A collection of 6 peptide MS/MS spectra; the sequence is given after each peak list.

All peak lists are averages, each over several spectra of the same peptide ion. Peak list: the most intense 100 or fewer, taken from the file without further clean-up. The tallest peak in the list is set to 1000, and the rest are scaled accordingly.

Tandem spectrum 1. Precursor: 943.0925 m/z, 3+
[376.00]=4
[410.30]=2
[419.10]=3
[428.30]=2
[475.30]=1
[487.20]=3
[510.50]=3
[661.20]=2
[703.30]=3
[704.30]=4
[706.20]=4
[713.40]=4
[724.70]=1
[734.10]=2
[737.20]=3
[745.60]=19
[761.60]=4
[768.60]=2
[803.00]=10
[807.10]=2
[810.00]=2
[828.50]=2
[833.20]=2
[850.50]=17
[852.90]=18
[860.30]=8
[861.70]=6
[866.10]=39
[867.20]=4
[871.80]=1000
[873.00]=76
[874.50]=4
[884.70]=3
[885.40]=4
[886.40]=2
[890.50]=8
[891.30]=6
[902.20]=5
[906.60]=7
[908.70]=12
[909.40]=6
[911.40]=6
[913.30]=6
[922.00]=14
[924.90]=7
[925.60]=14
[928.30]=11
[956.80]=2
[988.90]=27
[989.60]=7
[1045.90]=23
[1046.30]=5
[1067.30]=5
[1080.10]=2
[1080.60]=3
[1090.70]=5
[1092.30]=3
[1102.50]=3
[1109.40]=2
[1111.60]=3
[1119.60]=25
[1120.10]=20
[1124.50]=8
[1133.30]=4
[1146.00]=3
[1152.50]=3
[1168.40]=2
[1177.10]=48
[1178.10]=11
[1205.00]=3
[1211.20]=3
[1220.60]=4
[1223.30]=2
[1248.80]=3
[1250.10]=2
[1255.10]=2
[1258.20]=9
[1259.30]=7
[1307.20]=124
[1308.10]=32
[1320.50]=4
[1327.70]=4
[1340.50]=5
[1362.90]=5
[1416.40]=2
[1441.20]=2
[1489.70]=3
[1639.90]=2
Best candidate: LTPYDFNSWVDSQTAQELASHM(+15.99)DR
Posterior probability: 0.90
Chemical formula: C122H179N33O43S
Fragment annotation: 871.80 is y(22)+++, 988.90 is y(17)++, 1045.90 is y(18)++, 1119.60 is y(19)++, 1177.10 is y(20)++, 1307.20 is y(22)++

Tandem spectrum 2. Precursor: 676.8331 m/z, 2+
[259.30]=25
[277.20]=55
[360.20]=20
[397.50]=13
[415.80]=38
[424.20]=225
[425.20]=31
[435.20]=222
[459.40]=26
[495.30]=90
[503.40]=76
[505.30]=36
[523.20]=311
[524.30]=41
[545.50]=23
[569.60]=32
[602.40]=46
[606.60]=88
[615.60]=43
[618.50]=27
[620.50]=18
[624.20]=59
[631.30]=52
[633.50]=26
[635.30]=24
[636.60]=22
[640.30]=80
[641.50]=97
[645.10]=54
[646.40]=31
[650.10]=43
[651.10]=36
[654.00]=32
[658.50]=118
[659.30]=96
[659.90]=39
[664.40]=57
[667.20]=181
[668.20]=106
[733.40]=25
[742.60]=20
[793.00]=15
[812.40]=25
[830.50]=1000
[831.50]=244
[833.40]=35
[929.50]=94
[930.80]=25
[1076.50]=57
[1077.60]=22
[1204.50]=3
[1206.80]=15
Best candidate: M(+15.99)EFVPPAM(+15.99)GTLK
Posterior probability: 0.99
Chemical formula: C60H97N13O18S2
Fragment annotation: 277.20 is b(2), 415.80 is y(8)++, 424.20 is b(3), 425.20 is b(3) 13C, 495.30 is a(4), 505.30 is b(4)-H2O, 523.20 is b(4), 524.30 is b(4) 13C, 602.40 is b(5)-H2O, 733.40 is y(7), 812.40 is y(8)-H2O, 830.50 is y(8), 831.50 is y(8) 13C, 929.50 is y(9)

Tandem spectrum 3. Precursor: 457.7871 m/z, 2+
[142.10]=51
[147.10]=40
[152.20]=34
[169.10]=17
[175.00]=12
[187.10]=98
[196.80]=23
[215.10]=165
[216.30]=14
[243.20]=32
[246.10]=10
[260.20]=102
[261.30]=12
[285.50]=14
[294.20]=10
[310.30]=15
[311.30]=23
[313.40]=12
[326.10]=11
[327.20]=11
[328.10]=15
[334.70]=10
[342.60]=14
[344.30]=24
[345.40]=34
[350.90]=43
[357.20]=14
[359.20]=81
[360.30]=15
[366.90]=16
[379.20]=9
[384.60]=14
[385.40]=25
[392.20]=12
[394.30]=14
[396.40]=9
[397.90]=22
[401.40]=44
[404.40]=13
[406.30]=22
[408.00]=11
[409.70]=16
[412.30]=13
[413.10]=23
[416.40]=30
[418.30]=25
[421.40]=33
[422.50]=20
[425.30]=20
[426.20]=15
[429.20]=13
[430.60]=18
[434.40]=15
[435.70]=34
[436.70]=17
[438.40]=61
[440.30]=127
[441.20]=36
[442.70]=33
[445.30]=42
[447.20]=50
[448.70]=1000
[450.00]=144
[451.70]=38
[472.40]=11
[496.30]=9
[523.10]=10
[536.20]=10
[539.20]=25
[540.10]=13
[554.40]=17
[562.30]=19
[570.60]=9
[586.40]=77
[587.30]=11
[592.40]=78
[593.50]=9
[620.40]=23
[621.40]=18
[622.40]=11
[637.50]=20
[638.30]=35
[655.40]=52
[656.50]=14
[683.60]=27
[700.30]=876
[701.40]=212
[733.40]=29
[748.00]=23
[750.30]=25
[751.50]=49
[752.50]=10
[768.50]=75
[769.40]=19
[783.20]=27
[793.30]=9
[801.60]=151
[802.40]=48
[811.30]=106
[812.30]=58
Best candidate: LTNQVVLK
Posterior probability: 0.99
Chemical formula: C41H75N11O12
Fragment annotation: 147.10 is y(1), 187.10 is a(2), 215.10 is b(2), 243.20 is y(2)-NH3, 260.20 is y(2), 359.20 is y(3), 360.30 is y(3) 13C, 440.30 is b(4)-NH3 or y(4)-H2O, 448.70 is prec-H2O++, 539.20 is b(5)-NH3, 586.40 is y(5), 587.30 is y(5) 13C, 638.30 is b(6)-NH3, 655.40 is b(6), 656.50 is b(6) 13C, 700.30 is y(6), 701.40 is y(6) 13C, 751.50 is b(7)-NH3, 752.50 is b(7)-NH3 13C, 768.50 is b(7), 769.40 is b(7) 13C, 801.60 is y(7), 802.40 is y(7) 13C

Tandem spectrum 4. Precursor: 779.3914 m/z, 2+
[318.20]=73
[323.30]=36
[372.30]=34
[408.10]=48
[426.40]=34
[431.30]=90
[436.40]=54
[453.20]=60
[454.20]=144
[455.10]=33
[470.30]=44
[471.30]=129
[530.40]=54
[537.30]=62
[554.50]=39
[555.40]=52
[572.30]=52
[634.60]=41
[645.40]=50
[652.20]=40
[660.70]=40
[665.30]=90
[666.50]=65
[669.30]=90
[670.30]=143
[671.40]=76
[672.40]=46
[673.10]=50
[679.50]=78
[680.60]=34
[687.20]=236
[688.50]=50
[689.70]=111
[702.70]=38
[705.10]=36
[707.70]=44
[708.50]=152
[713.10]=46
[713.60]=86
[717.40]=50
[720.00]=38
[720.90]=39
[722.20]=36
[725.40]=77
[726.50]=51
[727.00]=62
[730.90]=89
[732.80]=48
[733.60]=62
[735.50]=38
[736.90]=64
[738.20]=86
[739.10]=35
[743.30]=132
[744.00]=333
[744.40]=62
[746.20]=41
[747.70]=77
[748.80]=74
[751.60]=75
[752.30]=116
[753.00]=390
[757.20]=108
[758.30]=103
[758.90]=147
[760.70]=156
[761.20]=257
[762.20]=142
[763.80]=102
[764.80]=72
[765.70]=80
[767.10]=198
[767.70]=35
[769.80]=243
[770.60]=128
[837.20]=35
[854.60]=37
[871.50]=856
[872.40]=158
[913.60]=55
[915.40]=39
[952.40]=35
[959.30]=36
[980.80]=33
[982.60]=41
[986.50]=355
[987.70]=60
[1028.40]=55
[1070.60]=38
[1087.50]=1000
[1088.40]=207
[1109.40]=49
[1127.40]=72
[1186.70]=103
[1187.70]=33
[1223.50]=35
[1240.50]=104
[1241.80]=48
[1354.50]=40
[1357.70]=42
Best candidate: SLGNVTDPEDVINGK
Posterior probability: 0.99
Chemical formula: C65H108N18O26
Fragment annotation: 318.20 is y(3), 372.30 is b(4), 431.30 is y(4), 453.20 is b(5)-H2O, 454.20 is b(5)-NH3, 455.10 is b(5)-NH3 13C, 471.30 is b(5), 530.40 is y(5), 572.30 is b(6), 645.40 is y(6), 669.30 is b(7)-H2O, 670.30 is b(7)-NH3, 671.40 is b(7)-NH3 13C, 687.20 is b(7), 871.50 is y(8), 872.40 is y(8) 13C, 986.50 is y(9), 1028.40 is b(10), 1087.50 is y(10), 1088.40 is y(10) 13C, 1186.70 is y(11), 1187.70 is y(11) 13C, 1223.50 is b(12)-NH3, 1240.50 is b(12), 1357.70 is y(13)

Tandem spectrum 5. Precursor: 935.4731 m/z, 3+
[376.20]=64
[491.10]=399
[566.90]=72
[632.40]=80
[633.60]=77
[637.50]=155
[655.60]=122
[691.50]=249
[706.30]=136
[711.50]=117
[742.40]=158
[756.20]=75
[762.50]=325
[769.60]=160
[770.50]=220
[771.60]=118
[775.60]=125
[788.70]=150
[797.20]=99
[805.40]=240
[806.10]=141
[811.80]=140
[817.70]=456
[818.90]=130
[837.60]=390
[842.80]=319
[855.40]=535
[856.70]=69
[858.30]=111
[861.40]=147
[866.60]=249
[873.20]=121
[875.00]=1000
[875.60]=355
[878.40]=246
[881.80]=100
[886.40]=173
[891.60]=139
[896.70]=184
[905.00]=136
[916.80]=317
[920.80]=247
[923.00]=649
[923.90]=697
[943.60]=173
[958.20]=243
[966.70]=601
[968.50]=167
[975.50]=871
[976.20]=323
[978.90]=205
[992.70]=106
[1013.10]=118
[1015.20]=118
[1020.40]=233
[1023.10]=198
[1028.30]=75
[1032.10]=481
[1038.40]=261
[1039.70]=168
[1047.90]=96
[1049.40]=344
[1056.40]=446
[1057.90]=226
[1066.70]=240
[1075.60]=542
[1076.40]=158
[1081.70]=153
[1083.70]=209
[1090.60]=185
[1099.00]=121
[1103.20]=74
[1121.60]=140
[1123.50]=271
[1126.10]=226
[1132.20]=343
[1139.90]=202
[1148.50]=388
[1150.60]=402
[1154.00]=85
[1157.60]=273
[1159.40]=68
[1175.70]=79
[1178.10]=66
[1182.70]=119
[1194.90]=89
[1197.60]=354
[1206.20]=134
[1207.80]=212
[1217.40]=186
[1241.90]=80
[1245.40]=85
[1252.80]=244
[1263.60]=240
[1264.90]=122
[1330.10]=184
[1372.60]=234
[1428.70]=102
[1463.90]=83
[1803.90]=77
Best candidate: LLDSLLSLSNPSTSLLTDENTVDDNK
Posterior probability: 0.99
Chemical formula: C118H198N30O48
Fragment annotation: 376.20 is y(3), 491.10 is y(4), 632.40 is y(11)++, 742.40 is b(7), 762.50 is b(15)-H2O++, 805.40 is y(7), 855.40 is b(8), 875.00 is y(16)++, 878.40 is b(17)++, 975.50 is y(18)++, 1032.10 is y(19)++, 1038.40 is b(10)-H2O, 1049.40 is y(9), 1056.40 is b(10), 1057.90 is b(20)++, 1075.60 is y(20)++, 1099.00 is b(21)-H2O++, 1132.20 is y(21)++, 1148.50 is b(22)-H2O++, 1150.60 is y(10), 1157.60 is b(22)++, 1206.20 is b(23)-H2O++, 1245.40 is y(11)-H2O, 1263.60 is y(11) or b(24)-H2O++, 1330.10 is b(25)++, 1428.70 is b(14)

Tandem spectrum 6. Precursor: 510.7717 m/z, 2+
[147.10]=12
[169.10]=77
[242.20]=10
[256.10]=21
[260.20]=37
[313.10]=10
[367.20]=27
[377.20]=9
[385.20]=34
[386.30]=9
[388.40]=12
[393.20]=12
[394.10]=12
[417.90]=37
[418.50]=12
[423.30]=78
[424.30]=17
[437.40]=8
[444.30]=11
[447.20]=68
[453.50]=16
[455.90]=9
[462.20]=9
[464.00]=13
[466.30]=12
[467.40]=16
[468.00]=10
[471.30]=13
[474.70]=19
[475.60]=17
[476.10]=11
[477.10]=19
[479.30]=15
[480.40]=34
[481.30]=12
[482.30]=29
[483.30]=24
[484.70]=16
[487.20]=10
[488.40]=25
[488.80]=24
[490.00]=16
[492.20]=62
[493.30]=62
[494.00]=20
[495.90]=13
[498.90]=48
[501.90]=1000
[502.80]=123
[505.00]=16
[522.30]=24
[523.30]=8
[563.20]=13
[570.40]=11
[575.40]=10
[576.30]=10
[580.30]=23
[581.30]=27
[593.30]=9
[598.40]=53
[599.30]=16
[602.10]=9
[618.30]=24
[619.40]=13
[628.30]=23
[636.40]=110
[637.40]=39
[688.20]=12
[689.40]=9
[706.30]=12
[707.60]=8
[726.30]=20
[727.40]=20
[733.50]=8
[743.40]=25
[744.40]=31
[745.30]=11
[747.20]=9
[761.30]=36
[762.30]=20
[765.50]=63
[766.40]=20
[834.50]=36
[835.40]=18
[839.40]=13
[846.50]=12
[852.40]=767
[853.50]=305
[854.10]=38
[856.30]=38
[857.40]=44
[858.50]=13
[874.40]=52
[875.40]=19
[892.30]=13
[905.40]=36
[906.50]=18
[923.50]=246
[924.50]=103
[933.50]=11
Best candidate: PASENVYLK
Posterior probability: 0.99
Chemical formula: C46H73N11O15
Fragment annotation: 169.10 is b(2), 256.10 is b(3), 260.20 is y(2), 367.20 is b(4)-H2O, 385.20 is b(4), 386.30 is b(4) 13C, 423.30 is y(3), 424.30 is y(3) 13C, 501.90 is prec-H2O++, 522.30 is y(4), 523.30 is y(4) 13C, 580.30 is b(6)-H2O, 581.30 is b(6)-NH3, 598.40 is b(6), 599.30 is b(6) 13C, 636.40 is y(5), 637.40 is y(5) 13C, 743.40 is b(7)-H2O, 744.40 is b(7)-NH3, 745.30 is b(7)-NH3 13C, 761.30 is b(7), 762.30 is b(7) 13C, 765.50 is y(6), 766.40 is y(6) 13C, 834.50 is y(7)-H2O, 852.40 is y(7), 853.50 is y(7) 13C, 857.40 is b(8)-NH3, 858.50 is b(8)-NH3 13C, 874.40 is b(8), 875.40 is b(8) 13C, 905.40 is y(8)-H2O, 923.50 is y(8), 924.50 is y(8) 13C

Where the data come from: Sample source (organism): Schizosaccharomyces pombe. The peptide ions were fragmented by CID. Low-resolution MS/MS; allow 0.5 m/z on fragment masses.